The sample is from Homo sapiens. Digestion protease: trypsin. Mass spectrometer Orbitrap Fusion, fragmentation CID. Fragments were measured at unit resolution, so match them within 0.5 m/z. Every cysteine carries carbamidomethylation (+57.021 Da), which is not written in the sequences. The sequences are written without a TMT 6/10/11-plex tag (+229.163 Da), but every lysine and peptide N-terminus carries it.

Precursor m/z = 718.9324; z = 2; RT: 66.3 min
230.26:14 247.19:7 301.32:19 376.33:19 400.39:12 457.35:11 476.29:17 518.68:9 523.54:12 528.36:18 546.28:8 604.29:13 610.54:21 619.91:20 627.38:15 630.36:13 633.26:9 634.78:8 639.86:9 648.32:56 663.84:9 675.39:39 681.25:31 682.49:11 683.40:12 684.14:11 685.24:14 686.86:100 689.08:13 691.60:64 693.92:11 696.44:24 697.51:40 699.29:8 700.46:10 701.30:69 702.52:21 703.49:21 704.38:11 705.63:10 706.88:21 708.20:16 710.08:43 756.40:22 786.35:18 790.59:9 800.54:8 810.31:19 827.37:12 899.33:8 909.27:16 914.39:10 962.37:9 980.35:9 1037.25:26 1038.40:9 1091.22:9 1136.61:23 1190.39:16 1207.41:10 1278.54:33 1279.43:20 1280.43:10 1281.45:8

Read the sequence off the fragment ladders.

For the precursor at m/z 718.9324 in charge state 2+, the neutral mass is 1435.850 Da.

y series, read from the C-terminus, starting from water plus a proton (19.018):
y1 376.33: +357.31 = K(+229.16)
y2 523.54: +147.21 = F
y3 610.54: +87.00 = S
y4 681.25: +70.71 = A
y5 810.31: +129.06 = E
y7 980.35: +170.04 = possibly A + V, or G + L/I
y ion 1136.61: +156.26 = possibly R, or G + V
Gap from the last y ion to MH+: 300.25 = A with the terminal +229.16

b series, reading in from the N-terminus, initial value a proton (1.007):
b1 301.32: +300.31 = A with the terminal +229.16
b2 400.39: +99.07 = V
b3 457.35: +56.96 = G
b4 528.36: +71.01 = A
b5 627.38: +99.02 = V
b6 756.40: +129.02 = E
b7 827.37: +70.97 = A
b8 914.39: +87.02 = S
What is left from the last b ion to MH+ less water: 504.46 = possibly F + K(+229.16), or K(+229.16) + M(+15.99)

Answer: the peptide is AVGAVEASFK, with calculated mass 1435.844 Da.

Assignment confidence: 99%
Peak identities:
301.32 → b1
376.33 → y1
400.39 → b2
457.35 → b3
523.54 → y2
528.36 → b4
610.54 → y3
627.38 → b5
681.25 → y4
710.08 → precursor-H2O²⁺
756.40 → b6
810.31 → y5
827.37 → b7
914.39 → b8
980.35 → y7
1136.61 → y9